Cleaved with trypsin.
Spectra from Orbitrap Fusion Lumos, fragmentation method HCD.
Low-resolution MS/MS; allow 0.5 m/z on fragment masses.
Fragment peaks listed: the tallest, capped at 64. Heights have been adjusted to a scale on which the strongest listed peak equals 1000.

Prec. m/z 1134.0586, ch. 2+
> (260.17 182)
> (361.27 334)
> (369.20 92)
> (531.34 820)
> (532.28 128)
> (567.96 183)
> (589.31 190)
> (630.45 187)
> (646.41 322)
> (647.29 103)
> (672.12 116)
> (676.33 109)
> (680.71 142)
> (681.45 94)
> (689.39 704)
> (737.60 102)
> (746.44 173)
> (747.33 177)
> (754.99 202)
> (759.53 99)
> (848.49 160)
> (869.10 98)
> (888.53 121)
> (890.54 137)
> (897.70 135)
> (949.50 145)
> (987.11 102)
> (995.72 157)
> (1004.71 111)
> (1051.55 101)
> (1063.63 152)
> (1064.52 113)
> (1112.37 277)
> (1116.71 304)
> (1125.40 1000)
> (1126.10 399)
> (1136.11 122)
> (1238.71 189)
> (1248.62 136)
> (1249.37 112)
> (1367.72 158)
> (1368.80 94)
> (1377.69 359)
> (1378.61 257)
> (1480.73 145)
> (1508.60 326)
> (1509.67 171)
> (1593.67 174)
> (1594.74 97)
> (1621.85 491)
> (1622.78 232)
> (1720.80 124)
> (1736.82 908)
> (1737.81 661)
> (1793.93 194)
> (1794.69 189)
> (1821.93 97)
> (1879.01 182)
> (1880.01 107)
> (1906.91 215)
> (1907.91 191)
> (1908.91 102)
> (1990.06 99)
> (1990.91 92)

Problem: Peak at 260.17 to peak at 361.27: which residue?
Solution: The spacing of 101.10 matches threonine (T), whose residue mass is 101.05.

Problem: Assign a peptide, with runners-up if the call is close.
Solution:
1) RTAMESATTNANEMIDGLTLK	0.99

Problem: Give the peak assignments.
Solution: 260.17 y2; 361.27 y3; 531.34 y5; 646.41 y6; 759.53 y7; 890.54 y8; 589.31 b5; 676.33 b6; 747.33 b7; 848.49 b8; 949.50 b9; 1063.63 b10; 1248.62 b12; 1377.69 b13; 689.39 b13++; 1508.60 b14; 754.99 b14++; 1621.85 b15; 1736.82 b16; 869.10 b16++; 1793.93 b17; 1906.91 b18; 1004.71 b19++; 1480.73 a14; 1125.40 parent-H2O++; 532.28 y5 iso1; 647.29 y6 iso1; 1064.52 b10 iso1; 1378.61 b13 iso1; 1509.67 b14 iso1; 1622.78 b15 iso1; 1737.81 b16 iso1; 1907.91 b18 iso1

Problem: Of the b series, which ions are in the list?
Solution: b5, b6, b7, b8, b9, b10, b12, b13, b14, b15, b16, b17, b18 and b19.

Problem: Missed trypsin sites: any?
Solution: 1: after R1.